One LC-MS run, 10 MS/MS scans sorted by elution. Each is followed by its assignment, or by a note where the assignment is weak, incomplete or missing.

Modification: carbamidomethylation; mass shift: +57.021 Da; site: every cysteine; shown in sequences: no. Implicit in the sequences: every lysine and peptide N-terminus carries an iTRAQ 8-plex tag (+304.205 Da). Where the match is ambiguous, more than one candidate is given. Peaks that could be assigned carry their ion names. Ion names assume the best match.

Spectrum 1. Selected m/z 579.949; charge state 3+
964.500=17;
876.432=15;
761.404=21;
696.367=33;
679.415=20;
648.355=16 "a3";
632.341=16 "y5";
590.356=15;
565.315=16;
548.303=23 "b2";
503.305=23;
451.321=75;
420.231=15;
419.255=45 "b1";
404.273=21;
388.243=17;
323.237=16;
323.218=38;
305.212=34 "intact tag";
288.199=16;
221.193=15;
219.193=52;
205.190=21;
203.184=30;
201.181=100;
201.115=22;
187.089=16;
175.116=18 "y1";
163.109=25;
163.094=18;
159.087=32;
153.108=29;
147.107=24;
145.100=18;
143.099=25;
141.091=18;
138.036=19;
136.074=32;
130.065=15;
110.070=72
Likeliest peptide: NEQWDEESLQR, 35%

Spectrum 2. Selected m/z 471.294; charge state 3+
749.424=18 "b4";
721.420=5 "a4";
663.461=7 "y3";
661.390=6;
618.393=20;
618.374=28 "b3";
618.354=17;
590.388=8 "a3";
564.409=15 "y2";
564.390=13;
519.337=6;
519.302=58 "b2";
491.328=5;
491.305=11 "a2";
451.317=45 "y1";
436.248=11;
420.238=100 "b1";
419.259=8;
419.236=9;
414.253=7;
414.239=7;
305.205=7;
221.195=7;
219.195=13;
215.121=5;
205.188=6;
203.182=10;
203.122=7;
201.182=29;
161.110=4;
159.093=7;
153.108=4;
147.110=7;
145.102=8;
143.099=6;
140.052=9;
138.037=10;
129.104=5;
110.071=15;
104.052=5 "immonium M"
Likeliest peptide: DVVMVLK, 90%
Theoretical neutral mass: 1410.8730 Da

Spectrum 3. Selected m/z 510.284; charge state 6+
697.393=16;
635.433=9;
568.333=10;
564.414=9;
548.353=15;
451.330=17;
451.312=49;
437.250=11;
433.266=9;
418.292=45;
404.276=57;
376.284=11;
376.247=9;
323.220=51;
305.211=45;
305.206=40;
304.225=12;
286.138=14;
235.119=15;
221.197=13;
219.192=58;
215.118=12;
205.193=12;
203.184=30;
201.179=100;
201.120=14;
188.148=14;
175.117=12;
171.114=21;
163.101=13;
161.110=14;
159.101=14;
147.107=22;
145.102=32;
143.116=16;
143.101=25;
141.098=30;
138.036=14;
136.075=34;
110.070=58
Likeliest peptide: not identified

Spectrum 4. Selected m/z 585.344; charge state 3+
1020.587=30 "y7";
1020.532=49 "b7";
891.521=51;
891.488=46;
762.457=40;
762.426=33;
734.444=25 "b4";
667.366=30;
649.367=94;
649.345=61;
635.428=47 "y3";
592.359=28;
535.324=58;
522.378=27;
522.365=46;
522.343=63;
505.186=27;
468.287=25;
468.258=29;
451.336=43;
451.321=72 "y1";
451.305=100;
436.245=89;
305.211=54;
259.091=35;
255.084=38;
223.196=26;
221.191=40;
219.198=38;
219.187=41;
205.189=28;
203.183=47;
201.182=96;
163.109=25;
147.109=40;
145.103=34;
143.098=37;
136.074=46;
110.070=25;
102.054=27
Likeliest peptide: NTITGDNVAIK, 25%

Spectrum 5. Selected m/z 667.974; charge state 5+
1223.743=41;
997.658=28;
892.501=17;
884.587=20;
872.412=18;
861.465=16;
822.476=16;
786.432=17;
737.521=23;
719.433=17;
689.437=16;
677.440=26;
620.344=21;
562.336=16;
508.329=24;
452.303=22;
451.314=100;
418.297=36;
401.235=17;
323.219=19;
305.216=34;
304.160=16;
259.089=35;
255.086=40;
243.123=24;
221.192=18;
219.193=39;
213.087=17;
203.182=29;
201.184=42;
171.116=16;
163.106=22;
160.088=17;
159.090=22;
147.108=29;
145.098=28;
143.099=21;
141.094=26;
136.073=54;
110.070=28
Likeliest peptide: unknown

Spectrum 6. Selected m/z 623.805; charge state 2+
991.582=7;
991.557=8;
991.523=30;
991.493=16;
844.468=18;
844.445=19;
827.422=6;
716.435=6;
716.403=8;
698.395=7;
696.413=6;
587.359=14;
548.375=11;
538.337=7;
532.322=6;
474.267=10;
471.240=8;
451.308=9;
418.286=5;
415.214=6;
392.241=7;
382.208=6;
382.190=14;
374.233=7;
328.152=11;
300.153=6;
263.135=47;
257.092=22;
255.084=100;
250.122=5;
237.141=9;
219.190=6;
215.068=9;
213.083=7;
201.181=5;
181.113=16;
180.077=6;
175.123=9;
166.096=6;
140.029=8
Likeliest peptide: no peptide assigned

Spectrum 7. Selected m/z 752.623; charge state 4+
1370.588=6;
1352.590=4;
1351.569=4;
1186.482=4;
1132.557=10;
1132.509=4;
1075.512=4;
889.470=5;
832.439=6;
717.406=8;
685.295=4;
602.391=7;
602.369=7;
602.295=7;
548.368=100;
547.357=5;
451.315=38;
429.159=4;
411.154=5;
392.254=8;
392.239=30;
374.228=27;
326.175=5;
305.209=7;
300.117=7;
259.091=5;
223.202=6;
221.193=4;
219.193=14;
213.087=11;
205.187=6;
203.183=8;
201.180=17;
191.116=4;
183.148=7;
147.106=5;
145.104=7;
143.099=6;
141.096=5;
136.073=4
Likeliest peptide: no reliable match

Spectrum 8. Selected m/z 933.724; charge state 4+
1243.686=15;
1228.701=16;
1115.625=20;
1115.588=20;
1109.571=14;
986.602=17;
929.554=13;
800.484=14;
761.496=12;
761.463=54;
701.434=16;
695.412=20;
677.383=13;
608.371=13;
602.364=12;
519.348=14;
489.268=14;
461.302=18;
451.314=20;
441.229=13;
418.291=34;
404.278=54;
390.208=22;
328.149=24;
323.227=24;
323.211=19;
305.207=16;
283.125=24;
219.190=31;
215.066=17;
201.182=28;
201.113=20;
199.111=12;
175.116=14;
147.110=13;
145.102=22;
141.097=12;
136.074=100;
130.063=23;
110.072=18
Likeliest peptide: unidentified

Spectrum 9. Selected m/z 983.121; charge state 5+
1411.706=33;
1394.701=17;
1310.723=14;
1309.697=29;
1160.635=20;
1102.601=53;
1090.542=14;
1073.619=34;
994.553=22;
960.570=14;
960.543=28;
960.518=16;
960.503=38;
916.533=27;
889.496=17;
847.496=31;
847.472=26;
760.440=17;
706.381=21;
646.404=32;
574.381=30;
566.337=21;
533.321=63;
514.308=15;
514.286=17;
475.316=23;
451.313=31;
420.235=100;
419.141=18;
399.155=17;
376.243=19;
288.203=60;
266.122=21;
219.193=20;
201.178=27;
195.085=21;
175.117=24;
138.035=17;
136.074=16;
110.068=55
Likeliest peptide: not identified

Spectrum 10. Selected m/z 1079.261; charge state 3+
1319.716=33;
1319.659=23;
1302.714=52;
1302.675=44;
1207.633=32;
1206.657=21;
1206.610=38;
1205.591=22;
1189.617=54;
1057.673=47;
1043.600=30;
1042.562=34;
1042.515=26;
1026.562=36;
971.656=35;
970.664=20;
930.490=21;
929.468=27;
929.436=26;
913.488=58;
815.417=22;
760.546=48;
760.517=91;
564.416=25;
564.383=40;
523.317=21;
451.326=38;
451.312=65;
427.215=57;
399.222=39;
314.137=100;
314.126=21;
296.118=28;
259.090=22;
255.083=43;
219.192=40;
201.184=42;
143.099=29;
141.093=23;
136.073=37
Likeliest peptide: unidentified

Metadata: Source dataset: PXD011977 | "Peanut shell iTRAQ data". The sample under study is from Arachis hypogaea. Peptides were produced with trypsin as the protease. Acquisition was done on TripleTOF 5600.